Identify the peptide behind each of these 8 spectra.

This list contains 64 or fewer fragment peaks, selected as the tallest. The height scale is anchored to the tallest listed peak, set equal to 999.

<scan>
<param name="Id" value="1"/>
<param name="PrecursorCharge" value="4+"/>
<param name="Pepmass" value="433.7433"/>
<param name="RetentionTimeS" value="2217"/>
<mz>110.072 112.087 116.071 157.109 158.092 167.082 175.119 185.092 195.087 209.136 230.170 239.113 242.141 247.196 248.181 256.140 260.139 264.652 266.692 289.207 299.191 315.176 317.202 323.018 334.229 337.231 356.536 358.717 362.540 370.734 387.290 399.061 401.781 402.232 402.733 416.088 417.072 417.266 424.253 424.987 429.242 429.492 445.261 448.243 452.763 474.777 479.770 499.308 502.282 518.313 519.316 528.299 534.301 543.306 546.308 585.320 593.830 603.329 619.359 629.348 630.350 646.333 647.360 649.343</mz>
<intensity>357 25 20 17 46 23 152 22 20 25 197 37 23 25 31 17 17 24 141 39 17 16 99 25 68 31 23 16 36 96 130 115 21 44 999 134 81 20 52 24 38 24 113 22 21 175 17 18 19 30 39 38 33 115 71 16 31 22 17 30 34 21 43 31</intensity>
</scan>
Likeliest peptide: (tmt)-SQTTHTWEK(tmt)R
Assignment confidence: almost certain, 99%
Competing matches: none found
Bonds covered: 8 of 9; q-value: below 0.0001
Ions assigned: imm. H at 110.072; imm. R-NH3 at 112.087; y1-H2O at 157.109; y1-NH3 at 158.092; y1 at 175.119; tag ion at 230.170; y2 2+ at 266.692; a1 at 289.207; b1 at 317.202; y6 3+ at 362.540; a2 at 417.266; y4 2+ at 424.253; prec-H2O 4+ at 429.242; prec-NH3 4+ at 429.492; b2 at 445.261; y5 2+ at 474.777; a3 at 518.313; b3-H2O at 528.299; y6-H2O 2+ at 534.301; y6 2+ at 543.306; b3 at 546.308; y7-NH3 2+ at 585.320; y7 2+ at 593.830; a4 at 619.359; b4-H2O at 629.348; b4 at 647.360

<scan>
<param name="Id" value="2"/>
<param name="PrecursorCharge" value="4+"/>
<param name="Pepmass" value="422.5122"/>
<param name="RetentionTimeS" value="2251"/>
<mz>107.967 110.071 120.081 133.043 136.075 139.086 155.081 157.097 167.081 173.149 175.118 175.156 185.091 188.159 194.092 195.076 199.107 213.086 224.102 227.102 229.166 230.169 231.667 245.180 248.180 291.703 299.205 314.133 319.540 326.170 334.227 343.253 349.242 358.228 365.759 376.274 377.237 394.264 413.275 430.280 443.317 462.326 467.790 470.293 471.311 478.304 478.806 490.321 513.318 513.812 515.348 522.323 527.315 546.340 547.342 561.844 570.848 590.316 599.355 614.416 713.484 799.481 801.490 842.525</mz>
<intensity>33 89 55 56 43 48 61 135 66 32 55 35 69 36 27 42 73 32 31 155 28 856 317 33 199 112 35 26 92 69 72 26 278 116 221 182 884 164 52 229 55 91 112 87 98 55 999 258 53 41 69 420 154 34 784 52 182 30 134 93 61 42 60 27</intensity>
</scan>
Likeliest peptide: (tmt)-FIGPSPEVVRK(tmt)
Assignment confidence: almost certain, 99%
Competing matches: none found
Bonds covered: 8 of 10; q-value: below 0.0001
Ions assigned: imm. F at 120.081; int. GP at 155.081; int. PS-CO at 157.097; int. PS-H2O at 167.081; int. PS at 185.091; int. PE-CO at 199.107; int. PE at 227.102; tag ion at 230.169; int. SPE at 314.133; y6 3+ at 319.540; int. PEV at 326.170; a1 at 349.242; y4 2+ at 365.759; y1 at 376.274; b1 at 377.237; y5 2+ at 430.280; a2 at 462.326; y6-NH3 2+ at 470.293; y6 2+ at 478.806; b2 at 490.321; y7-H2O 2+ at 513.318; y7-NH3 2+ at 513.812; y2-NH3 at 515.348; y7 2+ at 522.323; b3 at 547.342; y8-H2O 2+ at 561.844; y8 2+ at 570.848; y9 2+ at 599.355; y3-NH3 at 614.416; y4-NH3 at 713.484; y5-NH3 at 842.525

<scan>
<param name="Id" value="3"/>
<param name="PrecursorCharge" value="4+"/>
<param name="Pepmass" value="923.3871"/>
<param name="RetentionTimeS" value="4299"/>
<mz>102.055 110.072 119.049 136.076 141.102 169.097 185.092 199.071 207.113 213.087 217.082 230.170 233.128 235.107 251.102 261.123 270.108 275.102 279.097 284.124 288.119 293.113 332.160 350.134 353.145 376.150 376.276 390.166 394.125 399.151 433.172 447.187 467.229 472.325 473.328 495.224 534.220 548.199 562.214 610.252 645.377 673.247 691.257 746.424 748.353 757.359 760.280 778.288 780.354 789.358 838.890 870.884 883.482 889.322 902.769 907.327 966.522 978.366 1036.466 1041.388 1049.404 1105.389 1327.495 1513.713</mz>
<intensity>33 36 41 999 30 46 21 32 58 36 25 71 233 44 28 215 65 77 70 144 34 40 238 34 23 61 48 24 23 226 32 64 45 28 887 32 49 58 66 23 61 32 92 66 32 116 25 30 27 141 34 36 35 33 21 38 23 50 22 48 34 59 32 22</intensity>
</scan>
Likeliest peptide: (ac)-SYPADDYESEAAYDPYAYPGDYDM(ox)HTGDPK(tmt)
Assignment confidence: highly likely, 90%
Competing matches: none found
Bonds covered: 11 of 29; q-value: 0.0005
Ions assigned: a1 at 102.055; imm. H at 110.072; imm. Y at 136.076; int. PA-CO at 141.102; int. PA at 169.097; int. DP-CO at 185.092; int. ES-H2O at 199.071; int. AY-CO at 207.113; int. DP at 213.087; int. ES at 217.082; tag ion at 230.170; int. YP-CO at 233.128; int. AY at 235.107; int. DY-CO at 251.102; int. YP at 261.123; int. PGD at 270.108; b2-H2O at 275.102; int. DY at 279.097; int. PAD at 284.124; int. SEA at 288.119; b2 at 293.113; int. YPA at 332.160; int. AYD at 350.134; int. YDP at 376.150; y1 at 376.276; b3 at 390.166; int. DDY at 394.125; int. PADD at 399.151; int. YPGD at 433.172; int. YPAD at 447.187; y2 at 473.328; int. PYAY at 495.224; int. PGDYD at 548.199; int. PADDY at 562.214; y4 at 645.377; b6-H2O at 673.247; b6 at 691.257; y5 at 746.424; y12-CH4SO 2+ at 757.359; y12-H2O 2+ at 780.354; y12 2+ at 789.358; y13-CH4SO 2+ at 838.890; y13 2+ at 870.884; y6 at 883.482; y7-CH4SO at 966.522; y16 2+ at 1036.466; y12-CH4SO at 1513.713

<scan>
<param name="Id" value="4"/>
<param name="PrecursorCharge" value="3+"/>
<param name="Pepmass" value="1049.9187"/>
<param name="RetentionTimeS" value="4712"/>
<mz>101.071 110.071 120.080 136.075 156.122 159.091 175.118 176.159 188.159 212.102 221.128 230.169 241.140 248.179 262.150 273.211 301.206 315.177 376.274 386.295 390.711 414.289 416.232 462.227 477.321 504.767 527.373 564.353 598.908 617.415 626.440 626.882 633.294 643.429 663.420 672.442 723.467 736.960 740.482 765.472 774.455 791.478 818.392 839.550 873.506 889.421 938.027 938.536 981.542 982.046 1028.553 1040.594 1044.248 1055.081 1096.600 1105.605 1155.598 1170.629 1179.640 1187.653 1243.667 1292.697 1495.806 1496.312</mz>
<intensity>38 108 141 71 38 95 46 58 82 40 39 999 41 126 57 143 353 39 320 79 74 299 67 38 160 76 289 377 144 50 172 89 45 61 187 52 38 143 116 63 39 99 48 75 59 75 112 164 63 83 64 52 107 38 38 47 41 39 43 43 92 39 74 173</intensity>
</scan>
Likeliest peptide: (tmt)-ALLVNVK(tmt)FEGSEESFTFQVSTK(tmt)
Assignment confidence: almost certain, 99%
Competing matches: none found
Bonds covered: 20 of 21; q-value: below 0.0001
Ions assigned: imm. Q at 101.071; imm. F at 120.080; tag ion at 230.169; a1 at 273.211; b1 at 301.206; y1 at 376.274; a2 at 386.295; b2 at 414.289; y2 at 477.321; b3 at 527.373; y3 at 564.353; b7 2+ at 598.908; b4 at 626.440; y4 at 663.420; b8 2+ at 672.442; b9 2+ at 736.960; b5 at 740.482; b10 2+ at 765.472; y5-NH3 at 774.455; y5 at 791.478; b6 at 839.550; b12 2+ at 873.506; b13 2+ at 938.027; b13 2+ isotope at 938.536; b14 2+ at 981.542; b14 2+ isotope at 982.046; prec-NH3 3+ at 1044.248; b15 2+ at 1055.081; b16-H2O 2+ at 1096.600; b16 2+ at 1105.605; b17-NH3 2+ at 1170.629; b19 2+ at 1292.697

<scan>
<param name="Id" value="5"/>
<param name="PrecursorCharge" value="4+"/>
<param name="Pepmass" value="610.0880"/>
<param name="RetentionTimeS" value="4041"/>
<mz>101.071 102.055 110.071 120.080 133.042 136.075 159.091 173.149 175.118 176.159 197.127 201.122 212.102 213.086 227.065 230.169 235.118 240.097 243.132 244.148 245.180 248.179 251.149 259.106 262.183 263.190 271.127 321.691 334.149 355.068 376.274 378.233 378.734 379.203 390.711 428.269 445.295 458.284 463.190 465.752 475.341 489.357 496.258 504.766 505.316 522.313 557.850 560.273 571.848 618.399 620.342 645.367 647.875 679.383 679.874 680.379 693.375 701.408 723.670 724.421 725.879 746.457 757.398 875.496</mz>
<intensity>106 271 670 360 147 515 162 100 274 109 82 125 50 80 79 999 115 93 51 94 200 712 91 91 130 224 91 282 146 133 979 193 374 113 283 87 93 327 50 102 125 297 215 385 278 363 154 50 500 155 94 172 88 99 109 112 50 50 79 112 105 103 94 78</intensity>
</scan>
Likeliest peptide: (tmt)-NVK(tmt)DQVM(ox)C(cam)IEQEIK(tmt)
Assignment confidence: almost certain, 99%
Competing matches: none found
Bonds covered: 9 of 13; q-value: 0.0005
Ions assigned: imm. Q at 101.071; imm. E at 102.055; imm. C(cam) at 133.042; tag ion at 230.169; y2 2+ at 245.180; y1 at 376.274; b4 2+ at 458.284; y2 at 489.357; b5 2+ at 522.313; b6 2+ at 571.848; y3 at 618.399; b7 2+ at 645.367; y4 at 746.457; y5 at 875.496

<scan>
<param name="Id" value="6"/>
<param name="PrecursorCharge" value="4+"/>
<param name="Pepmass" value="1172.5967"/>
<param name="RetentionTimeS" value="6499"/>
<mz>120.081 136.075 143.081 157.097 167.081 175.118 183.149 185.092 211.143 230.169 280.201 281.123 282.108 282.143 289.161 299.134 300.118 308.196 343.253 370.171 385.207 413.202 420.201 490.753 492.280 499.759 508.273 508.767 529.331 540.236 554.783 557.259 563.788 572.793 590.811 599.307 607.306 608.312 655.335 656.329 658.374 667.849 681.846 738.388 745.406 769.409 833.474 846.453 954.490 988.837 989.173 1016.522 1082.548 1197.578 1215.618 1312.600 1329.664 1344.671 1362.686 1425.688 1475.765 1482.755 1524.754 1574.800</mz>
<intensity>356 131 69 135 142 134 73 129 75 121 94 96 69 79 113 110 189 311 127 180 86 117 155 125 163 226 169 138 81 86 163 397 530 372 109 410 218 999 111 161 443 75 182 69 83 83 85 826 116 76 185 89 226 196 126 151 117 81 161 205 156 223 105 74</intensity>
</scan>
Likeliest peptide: (tmt)-LWESM(ox)STQAFLPSPPLPSDILTYTELVLDDQGQLVHMNR
Assignment confidence: highly likely, 90%
Competing matches: none found
Bonds covered: 18 of 38; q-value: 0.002
Ions assigned: imm. F at 120.081; imm. Y at 136.075; y1 at 175.118; tag ion at 230.169; int. PSD-H2O at 282.108; int. PSP at 282.143; y2 at 289.161; int. PSD at 300.118; int. PPL at 308.196; b1 at 343.253; y6 2+ at 385.207; int. LPSD at 413.202; y3 at 420.201; int. PSPPL at 492.280; b2 at 529.331; y4-NH3 at 540.236; y4 at 557.259; int. PPLPSD at 607.306; y5 at 656.329; b3 at 658.374; b4 at 745.406; y6 at 769.409; y8 at 954.490; y26 3+ at 988.837; y26 3+ isotope at 989.173; b7-CH4SO at 1016.522; y9 at 1082.548; y10 at 1197.578; b9-CH4SO at 1215.618; y11 at 1312.600; b10-CH4SO at 1362.686; y12 at 1425.688; b11-CH4SO at 1475.765; y26 2+ at 1482.755; y13 at 1524.754; y28 2+ at 1574.800

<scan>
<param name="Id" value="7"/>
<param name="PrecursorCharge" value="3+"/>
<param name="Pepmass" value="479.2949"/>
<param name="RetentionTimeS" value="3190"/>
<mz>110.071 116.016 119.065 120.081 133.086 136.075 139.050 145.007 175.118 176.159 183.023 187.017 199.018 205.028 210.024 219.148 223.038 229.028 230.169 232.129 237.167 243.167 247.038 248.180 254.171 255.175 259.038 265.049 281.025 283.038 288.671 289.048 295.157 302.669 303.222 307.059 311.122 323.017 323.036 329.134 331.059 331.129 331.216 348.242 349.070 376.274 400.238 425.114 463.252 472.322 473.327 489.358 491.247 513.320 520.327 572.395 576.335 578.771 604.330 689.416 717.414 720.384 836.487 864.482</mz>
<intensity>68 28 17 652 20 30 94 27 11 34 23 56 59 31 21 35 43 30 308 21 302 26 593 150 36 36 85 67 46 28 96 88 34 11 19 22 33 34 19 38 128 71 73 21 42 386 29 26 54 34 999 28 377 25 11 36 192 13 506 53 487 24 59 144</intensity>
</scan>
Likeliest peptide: (tmt)-TC(cam)ILFVPK(tmt)
Assignment confidence: almost certain, 99%
Competing matches: none found
Bonds covered: 7 of 7; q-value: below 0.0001
Ions assigned: imm. F at 120.081; tag ion at 230.169; y2 2+ at 237.167; a1 at 303.222; b1 at 331.216; y1 at 376.274; a2 at 463.252; y2 at 473.327; b2 at 491.247; y3 at 572.395; a3 at 576.335; b3 at 604.330; a4 at 689.416; b4 at 717.414; a5 at 836.487; b5 at 864.482

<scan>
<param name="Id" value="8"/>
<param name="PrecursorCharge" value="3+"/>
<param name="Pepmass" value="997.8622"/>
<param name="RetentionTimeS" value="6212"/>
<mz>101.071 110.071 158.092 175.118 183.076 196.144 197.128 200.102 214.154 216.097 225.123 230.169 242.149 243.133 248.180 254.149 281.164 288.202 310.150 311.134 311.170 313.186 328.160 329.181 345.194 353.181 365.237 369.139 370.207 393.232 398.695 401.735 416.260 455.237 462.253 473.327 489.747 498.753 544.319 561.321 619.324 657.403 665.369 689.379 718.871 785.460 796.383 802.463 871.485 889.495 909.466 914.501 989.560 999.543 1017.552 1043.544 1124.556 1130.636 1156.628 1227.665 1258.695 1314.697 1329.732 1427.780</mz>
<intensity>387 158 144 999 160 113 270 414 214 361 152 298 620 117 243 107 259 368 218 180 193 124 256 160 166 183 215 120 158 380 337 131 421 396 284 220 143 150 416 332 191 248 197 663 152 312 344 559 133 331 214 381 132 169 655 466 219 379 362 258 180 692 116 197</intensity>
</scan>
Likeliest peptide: (tmt)-YC(cam)VQLSQIQSQISALEEQLQQIR
Assignment confidence: almost certain, 99%
Competing matches: none found
Bonds covered: 13 of 22; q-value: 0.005
Ions assigned: imm. Q at 101.071; y1-NH3 at 158.092; y1 at 175.118; tag ion at 230.169; y2 at 288.202; int. QLS-H2O at 311.170; int. QLS at 329.181; a1 at 365.237; int. QIQ at 370.207; b1 at 393.232; y3 at 416.260; y4 at 544.319; y5 at 657.403; y6 at 785.460; y7 at 914.501; y8 at 1043.544; y9 at 1156.628; y10 at 1227.665; y11 at 1314.697; y12 at 1427.780

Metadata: The biological material was derived from Mus musculus. Conditions of this sample: material: CD4+ T cell blasts; extract: streptavidin affinity purification; mixed: p110δ-AviTag vs control pull-down, unstimulated vs TCR-stimulated. The sample was digested using trypsin. Acquired on Q Exactive Plus with HCD.